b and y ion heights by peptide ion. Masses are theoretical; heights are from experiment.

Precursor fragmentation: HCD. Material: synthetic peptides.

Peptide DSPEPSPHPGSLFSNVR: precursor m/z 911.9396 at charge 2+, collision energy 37
175.119:9 y1
203.066:1 b2
274.187:3 y2
300.119:3 b3
388.230:1 y3
429.162:4 b4
475.262:4 y4
488.764:4 y9²⁺
557.294:4 y10²⁺
605.820:5 y11²⁺
622.331:4 y5
697.862:7 y13²⁺
735.415:3 y6
810.910:2 y15²⁺
822.447:4 y7
847.358:2 b8
854.426:2 y16²⁺
879.468:10 y8
976.521:100 y9
1113.580:7 y10
1210.633:16 y11
1297.665:5 y12
1394.718:14 y13
1523.760:1 y14

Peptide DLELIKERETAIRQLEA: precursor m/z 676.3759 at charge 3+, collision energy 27
229.118:38 b2
358.161:50 b3
471.245:25 b4
658.352:25 y11²⁺
722.399:75 y12²⁺
778.941:88 y13²⁺
835.483:88 y14²⁺
900.005:100 y15²⁺

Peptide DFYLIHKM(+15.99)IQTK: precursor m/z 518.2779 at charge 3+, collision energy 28
147.113:2 y1
248.160:3 y2
263.103:20 b2
382.720:3 y6²⁺
426.166:5 b3
451.250:16 y7²⁺
489.303:1 y4
507.792:21 y8²⁺
564.334:31 y9²⁺
636.339:2 y5
645.866:100 y10²⁺
719.400:2 y11²⁺
764.433:3 y6
901.492:3 y7

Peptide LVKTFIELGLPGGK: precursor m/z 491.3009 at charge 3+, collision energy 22
179.608:3 y4²⁺
213.160:12 b2
236.150:2 y5²⁺
261.156:3 y3
321.203:21 y7²⁺
351.731:5 b6²⁺
358.208:60 y4
385.724:2 y8²⁺
416.252:23 b7²⁺
471.293:9 y5
472.794:9 b8²⁺
501.305:6 b9²⁺
528.314:100 y6
557.847:1 b10²⁺
589.371:12 b5
630.372:41 y12²⁺
641.398:43 y7
679.906:11 y13²⁺
702.455:14 b6
770.441:19 y8
831.497:40 b7
1001.603:8 b9

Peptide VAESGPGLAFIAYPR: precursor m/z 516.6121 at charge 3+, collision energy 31
171.113:13 b2
175.119:11 y1
272.172:12 y2
310.182:4 y5²⁺
435.235:27 y3
506.272:100 y4
541.262:3 b6
598.283:12 b7
619.356:46 y5
711.367:13 b8
766.425:41 y6
782.404:15 b9
837.462:20 y7
929.473:9 b10
1007.567:3 y9

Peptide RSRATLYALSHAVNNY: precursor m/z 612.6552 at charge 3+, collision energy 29
182.081:8 y1
296.124:17 y2
410.167:12 y3
424.741:2 b7²⁺
460.259:6 b8²⁺
516.801:21 b9²⁺
560.317:73 b10²⁺
628.847:87 b11²⁺
664.365:100 b12²⁺
713.899:67 b13²⁺
770.921:40 b14²⁺
796.913:6 y14²⁺
827.942:6 b15²⁺

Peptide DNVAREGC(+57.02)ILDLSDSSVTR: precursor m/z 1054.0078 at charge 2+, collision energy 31
175.119:18 y1
230.077:11 b2
276.167:3 y2
329.146:7 b3
375.235:2 y3
400.183:2 b4
462.267:2 y4
549.299:71 y5
556.284:5 b5
622.290:4 b11²⁺
664.326:4 y6
685.326:5 b6
742.348:2 b7
751.358:6 y7
854.420:2 y15²⁺
864.442:63 y8
889.939:2 y16²⁺
902.378:2 b8
939.473:2 y17²⁺
979.469:10 y9
996.494:100 y18²⁺
1015.463:6 b9
1092.553:8 y10
1128.547:14 b10
1205.637:4 y11
1243.574:51 b11
1356.658:4 b12
1365.668:2 y12
1422.689:10 y13
1443.690:4 b13
1551.732:6 y14
1558.717:33 b14
1732.781:2 b16
1932.897:3 b18

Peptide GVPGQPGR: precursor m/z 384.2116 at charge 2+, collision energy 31
157.097:7 b2
175.119:11 y1
232.140:3 y2
306.167:67 y6²⁺
329.193:67 y3
457.252:17 y4
514.273:100 y5
611.326:70 y6